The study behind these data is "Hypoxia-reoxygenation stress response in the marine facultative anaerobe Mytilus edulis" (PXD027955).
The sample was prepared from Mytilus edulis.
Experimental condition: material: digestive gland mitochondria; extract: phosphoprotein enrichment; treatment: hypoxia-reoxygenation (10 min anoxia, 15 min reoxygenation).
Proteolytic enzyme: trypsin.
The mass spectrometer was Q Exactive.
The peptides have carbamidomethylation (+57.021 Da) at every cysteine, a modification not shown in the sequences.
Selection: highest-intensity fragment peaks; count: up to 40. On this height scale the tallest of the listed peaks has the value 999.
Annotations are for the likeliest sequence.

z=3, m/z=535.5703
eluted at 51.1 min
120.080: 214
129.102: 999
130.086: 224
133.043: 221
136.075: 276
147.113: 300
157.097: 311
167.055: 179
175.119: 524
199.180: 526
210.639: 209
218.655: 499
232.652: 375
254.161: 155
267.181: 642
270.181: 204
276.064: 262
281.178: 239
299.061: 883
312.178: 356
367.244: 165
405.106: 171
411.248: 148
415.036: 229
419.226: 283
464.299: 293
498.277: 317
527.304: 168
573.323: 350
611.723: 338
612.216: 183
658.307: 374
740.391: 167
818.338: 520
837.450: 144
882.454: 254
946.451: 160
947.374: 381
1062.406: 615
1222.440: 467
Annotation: {"y1 +R": 175.119, "y2 +H": 312.178, "y3 +V": 411.248, "y4 +S": 498.277, "y5 +C": 658.307, "y6 +C": 818.338, "y7 +E": 947.374, "y8 +D": 1062.406, "y9 +C": 1222.440, "y9 2+": 611.723, "b2 +GV": 157.097, "b3 +L": 270.181, "a2": 129.102, "int. CD": 276.064, "int. CDE": 405.106, "imm C(cam)": 133.043}
Interpretation: GVLICDECCSVHR [very high, 99%]
Chemical formula: C63H105N21O22S3
Calculated mass: 1603.6905 Da
Precursor error: -0.9 ppm
Explained intensity: 47%